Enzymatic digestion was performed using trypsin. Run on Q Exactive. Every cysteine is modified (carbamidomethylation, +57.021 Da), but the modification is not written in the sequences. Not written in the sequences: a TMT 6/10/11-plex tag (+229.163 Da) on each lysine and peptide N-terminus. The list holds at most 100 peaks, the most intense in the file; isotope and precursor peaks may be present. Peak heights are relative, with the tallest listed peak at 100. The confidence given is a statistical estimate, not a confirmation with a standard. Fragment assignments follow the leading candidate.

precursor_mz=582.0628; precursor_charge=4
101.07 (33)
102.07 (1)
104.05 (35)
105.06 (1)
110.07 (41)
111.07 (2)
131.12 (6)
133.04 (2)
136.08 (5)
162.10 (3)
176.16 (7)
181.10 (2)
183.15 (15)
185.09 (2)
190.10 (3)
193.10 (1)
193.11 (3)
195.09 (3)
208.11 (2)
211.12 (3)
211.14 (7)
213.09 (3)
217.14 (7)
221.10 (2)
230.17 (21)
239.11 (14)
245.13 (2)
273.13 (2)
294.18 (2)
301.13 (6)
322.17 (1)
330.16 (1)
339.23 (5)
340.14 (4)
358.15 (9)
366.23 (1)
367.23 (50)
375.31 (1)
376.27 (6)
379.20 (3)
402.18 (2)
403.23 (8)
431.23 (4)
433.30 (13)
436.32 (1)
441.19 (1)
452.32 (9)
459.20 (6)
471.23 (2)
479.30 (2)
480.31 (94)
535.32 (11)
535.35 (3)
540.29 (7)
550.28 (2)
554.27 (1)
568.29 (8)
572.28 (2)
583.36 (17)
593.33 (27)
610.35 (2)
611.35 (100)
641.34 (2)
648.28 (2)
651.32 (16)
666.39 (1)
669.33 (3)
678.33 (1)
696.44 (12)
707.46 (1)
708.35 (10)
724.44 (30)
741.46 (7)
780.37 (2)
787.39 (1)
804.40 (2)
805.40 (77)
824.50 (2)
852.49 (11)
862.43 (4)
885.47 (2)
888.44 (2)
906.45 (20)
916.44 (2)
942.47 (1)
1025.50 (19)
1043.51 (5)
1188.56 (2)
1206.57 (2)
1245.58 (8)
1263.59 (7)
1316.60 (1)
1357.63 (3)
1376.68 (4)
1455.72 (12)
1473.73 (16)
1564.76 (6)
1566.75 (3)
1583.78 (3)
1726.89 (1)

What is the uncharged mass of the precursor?
From (m/z − 1.00728) × 4 we get 2324.222 Da.

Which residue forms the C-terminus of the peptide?
It is lysine (K).

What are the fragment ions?
b3: 611.35
b2: 480.31
y5: 805.40
b1: 367.23
Imm-H: 110.07
Imm-M: 104.05
Imm-Q: 101.07
b4: 724.44
y3: 593.33
intact tag: 230.17
y6: 906.45
y7-H2O: 1025.50
y11: 1473.73
internal-PL-CO: 183.15
internal-HT: 239.11
y2: 433.30
y11-H2O: 1455.72
a4: 696.44
b5: 852.49
y4: 708.35
a2: 452.32
internal-GYH: 358.15
internal-PLGYH: 568.29
y9-H2O: 1245.58
internal-PL: 211.14
internal-LM-CO: 217.14
y9: 1263.59
internal-GYHT: 459.20
internal-YH: 301.13
y1: 376.27
a1: 339.23
y7: 1043.51
Imm-Y: 136.08
internal-PLGY: 431.23
y10: 1376.68
internal-PLGYHT: 669.33
internal-PD: 213.09
internal-HT-CO: 211.12
y12-H2O: 1583.78
internal-LM: 245.13
internal-HT-H2O: 221.10
internal-YHT: 402.18
y6-H2O: 888.44
a5: 824.50
internal-YH-CO: 273.13
Imm-H M+1: 111.07
y8: 1206.57
internal-PD-CO: 185.09
internal-LGYH: 471.23
y8-H2O: 1188.56
Imm-C(cam): 133.04
y5-H2O: 787.39
Imm-Q M+1: 102.07
Imm-M M+1: 105.06

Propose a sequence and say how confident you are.
HLMIQPLGYHTPDCGK (high, 99%)